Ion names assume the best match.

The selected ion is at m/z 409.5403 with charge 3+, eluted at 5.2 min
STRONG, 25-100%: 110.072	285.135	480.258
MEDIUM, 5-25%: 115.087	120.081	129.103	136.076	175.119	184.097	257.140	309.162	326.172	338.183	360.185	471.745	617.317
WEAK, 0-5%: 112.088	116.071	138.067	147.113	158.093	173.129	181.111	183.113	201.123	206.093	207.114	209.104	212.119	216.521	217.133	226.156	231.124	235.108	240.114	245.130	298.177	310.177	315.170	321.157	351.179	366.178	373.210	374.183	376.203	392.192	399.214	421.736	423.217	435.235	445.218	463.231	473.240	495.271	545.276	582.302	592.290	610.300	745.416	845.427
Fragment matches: 175.12 y1 | 338.18 y2 | 480.26 y4 | 617.32 y5 | 309.16 y5^2 | 845.43 y6 | 423.22 y6^2 | 471.75 y7^2 | 545.28 y8^2 | 285.14 b2 | 610.30 b4 | 374.18 b5^2 | 445.22 b7^2 | 158.09 y1-NH3 | 321.16 y2-NH3 | 392.19 y3-NH3 | 463.23 y4-NH3 | 592.29 b4-H2O | 257.14 a2 | 582.30 a4 | 207.11 internal AY-CO | 209.10 internal HA | 217.13 internal FP-CO | 235.11 internal AY | 245.13 internal FP | 298.18 internal PK(+100.02)-CO | 326.17 internal PK(+100.02) | 366.18 internal K(+100.02)H | 473.24 internal FPK(+100.02) | 110.07 imm H | 112.09 imm R-NH3 | 120.08 imm F | 136.08 imm Y
Proposed peptide: HFPK(+100.02)HAAYR (0.99)
Formula: C57H79N17O14; Theoretical neutral mass: 1225.5992 Da; Mass error: -0.1 ppm; Matched intensity: 79%; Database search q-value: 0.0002; Protein's organism: Mus musculus; Stretches of unproven order: none

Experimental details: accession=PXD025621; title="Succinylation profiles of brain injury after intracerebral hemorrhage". Source species: Mus musculus. Conditions of this sample: strain: C57BL/6; material: brain tissue; treatment: sham (saline injection); time: 3 days after surgery; extract: succinyllysine-enriched peptides. The enzyme used for digestion was trypsin. Spectra from Q Exactive HF, fragmentation method HCD.